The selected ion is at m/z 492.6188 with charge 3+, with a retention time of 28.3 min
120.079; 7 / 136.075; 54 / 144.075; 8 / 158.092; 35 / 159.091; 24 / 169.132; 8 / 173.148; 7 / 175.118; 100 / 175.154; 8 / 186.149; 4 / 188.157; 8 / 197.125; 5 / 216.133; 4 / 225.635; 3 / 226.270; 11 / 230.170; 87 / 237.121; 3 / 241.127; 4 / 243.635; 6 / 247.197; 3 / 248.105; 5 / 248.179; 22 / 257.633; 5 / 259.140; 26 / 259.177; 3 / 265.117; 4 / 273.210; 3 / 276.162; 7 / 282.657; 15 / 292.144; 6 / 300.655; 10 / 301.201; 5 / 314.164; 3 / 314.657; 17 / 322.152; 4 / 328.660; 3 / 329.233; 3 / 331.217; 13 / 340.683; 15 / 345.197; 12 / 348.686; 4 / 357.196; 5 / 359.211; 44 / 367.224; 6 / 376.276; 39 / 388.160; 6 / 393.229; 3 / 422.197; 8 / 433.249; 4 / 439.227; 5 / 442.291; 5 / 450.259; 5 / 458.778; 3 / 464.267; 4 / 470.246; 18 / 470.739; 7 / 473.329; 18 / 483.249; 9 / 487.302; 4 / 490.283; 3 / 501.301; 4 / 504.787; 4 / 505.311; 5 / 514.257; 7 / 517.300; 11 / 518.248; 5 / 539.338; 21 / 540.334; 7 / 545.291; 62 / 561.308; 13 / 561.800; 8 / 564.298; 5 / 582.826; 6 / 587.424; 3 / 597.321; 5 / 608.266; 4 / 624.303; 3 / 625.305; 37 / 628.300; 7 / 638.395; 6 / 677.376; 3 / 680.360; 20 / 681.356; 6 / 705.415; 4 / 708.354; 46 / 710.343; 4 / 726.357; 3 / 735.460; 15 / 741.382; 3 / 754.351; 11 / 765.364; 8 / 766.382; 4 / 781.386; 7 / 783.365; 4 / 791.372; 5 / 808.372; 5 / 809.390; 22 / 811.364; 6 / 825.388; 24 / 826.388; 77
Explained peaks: 136.075 immonium Y | 230.170 tag ion | 257.633 b2++ | 314.657 b3++ | 376.276 y1 | 450.259 b2-CH4SO | 514.257 b2 | 539.338 y2 | 564.298 b3-CH4SO | 628.300 b3 | 638.395 y3 | 735.460 y4 | 741.382 b4
First choice: (tmt)-M(ox)HNIPVYK(tmt)
Certainty: 90%
PTMs: a TMT 6/10/11-plex tag on the N-terminus, oxidation on M1 and a TMT 6/10/11-plex tag on K8
Elemental formula: C62[13C]8H112N14[15N]2O16S
Error: -1.8 ppm
Bonds covered: 6 of 7
Protein: Large ribosomal subunit protein mL49 (MRPL49, Q13405)
Species: Homo sapiens
Precursor neutral mass: 1474.835 Da

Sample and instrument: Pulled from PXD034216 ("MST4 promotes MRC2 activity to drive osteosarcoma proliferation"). Source species: Homo sapiens. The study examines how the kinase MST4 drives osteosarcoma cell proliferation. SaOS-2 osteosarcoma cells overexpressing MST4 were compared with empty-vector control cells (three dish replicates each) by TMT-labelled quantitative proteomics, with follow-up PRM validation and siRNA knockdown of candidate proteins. Conditions of this sample: strain: SaOS-2; material: osteosarcoma cells; tmt mix: MST4 overexpression and empty vector control, three replicates each. Digestion protease: trypsin. The instrument in this experiment was Orbitrap Fusion; ions were fragmented by HCD.